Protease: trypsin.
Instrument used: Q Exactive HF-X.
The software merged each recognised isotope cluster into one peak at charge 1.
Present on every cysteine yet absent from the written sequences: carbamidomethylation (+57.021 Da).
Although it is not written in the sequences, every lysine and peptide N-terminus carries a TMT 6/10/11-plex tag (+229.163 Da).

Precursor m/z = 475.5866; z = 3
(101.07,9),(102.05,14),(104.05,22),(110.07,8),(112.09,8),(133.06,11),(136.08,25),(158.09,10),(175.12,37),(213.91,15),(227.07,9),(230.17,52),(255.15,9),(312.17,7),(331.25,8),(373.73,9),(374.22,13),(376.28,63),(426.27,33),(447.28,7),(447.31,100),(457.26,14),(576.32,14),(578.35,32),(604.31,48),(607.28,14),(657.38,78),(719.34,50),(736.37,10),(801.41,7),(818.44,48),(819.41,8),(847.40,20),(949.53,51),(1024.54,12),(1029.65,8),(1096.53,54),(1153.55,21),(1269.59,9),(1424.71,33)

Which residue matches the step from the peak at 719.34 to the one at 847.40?
The spacing of 128.06 matches glutamine (Q), whose residue mass is 128.06.

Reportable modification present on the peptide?
No reportable modification.

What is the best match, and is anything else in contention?
GSTEDQMAK (confident, 99%)

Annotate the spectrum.
y1 at 376.28; y2 at 447.31; y3 at 578.35; b2 at 374.22; b4 at 604.31; b5 at 719.34; b6 at 847.40; b3-H2O at 457.26; a3 at 447.28; a4 at 576.32; a6 at 819.41; imm. Q at 101.07; imm. E at 102.05; imm. M at 104.05; cleaved tag at 230.17

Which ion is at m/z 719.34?
mz=719.34; ion=b5; description=the first 5 residues (GSTED), charge 1+

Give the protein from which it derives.
Plasminogen activator inhibitor 2 (SERPINB2, P05120), residues 48 to 56.